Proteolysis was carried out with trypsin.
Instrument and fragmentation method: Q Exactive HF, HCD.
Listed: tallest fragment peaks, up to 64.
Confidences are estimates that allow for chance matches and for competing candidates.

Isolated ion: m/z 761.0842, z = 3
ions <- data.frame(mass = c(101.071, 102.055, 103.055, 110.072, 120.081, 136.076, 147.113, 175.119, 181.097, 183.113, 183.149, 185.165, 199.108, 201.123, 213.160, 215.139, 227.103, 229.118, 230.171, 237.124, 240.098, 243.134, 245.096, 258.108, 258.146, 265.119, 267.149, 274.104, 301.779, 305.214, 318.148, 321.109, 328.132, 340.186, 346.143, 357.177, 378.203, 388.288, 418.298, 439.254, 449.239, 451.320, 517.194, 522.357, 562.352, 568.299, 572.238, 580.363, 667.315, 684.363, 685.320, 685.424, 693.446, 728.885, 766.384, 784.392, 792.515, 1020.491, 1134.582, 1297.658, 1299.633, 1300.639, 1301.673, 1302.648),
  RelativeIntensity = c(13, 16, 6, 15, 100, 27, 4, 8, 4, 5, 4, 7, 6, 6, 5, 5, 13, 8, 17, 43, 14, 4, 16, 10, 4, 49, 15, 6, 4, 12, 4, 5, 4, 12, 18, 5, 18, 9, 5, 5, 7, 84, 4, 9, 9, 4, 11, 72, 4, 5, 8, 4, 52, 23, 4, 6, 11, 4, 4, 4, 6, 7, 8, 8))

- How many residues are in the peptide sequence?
  Number of residues: 17.

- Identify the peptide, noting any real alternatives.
  - TYIAPM[Oxidation]TPELVEQVIEK[TMTpro] (confident)

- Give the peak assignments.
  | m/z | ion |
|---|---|
| 451.320 | y1 +K[TMTpro] |
| 580.363 | y2 +E |
| 693.446 | y3 +I |
| 792.515 | y4 +V |
| 265.119 | b2 +TY |
| 378.203 | b3 +I |
| 449.239 | b4 +A |
| 562.352 | y2-H2O |
| 237.124 | a2 |
| 181.097 | internal TP-H2O |
| 185.165 | internal LV-CO |
| 199.108 | internal TP |
| 201.123 | internal VE-CO |
| 213.160 | internal LV |
| 215.139 | internal EL-CO |
| 227.103 | internal PE |
| 229.118 | internal VE |
| 240.098 | internal EQ-H2O |
| 243.134 | internal EL |
| 245.096 | internal PM[Oxidation] |
| 258.108 | internal EQ |
| 328.132 | internal PM[Oxidation]T-H2O |
| 340.186 | internal PEL |
| 346.143 | internal PM[Oxidation]T |
| 357.177 | internal VEQ |
| 439.254 | internal PELV |
| 568.299 | internal PELVE |
| 572.238 | internal PM[Oxidation]TPE |
| 685.320 | internal PM[Oxidation]TPEL |
| 101.071 | immonium Q |
| 102.055 | immonium E |
| 136.076 | immonium Y |
| 305.214 | whole tag |